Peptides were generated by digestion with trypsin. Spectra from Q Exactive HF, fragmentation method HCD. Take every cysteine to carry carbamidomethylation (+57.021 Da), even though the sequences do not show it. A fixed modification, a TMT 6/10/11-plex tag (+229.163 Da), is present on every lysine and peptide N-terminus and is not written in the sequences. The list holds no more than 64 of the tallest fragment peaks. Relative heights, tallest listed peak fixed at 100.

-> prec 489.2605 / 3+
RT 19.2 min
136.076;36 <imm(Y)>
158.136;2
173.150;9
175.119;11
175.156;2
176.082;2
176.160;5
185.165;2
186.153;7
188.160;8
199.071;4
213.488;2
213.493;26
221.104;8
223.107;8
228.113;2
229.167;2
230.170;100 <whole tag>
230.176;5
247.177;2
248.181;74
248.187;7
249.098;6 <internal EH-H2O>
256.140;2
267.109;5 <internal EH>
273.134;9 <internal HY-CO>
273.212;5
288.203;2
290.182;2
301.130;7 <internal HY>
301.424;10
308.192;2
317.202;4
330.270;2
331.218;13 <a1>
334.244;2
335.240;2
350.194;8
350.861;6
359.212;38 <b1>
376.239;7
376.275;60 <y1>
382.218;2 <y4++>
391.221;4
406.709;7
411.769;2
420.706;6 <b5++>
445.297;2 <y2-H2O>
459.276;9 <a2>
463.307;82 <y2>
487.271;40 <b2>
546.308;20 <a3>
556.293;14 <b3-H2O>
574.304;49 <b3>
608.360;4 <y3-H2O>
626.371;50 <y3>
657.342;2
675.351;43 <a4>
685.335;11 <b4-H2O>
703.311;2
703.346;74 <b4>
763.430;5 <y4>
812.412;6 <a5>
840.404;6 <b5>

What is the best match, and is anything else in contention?
1. EQSEHYSK (confident, 99%)

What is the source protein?
Serine/threonine-protein kinase MRCK alpha (Cdc42bpa, Q3UU96), residues 650 to 657.

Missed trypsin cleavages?
Count: 0.

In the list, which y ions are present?
y1, y2, y3 and y4.

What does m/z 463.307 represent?
Ion: y2. m/z: 463.307. Corresponds to the last 2 residues (SK), charge 1+.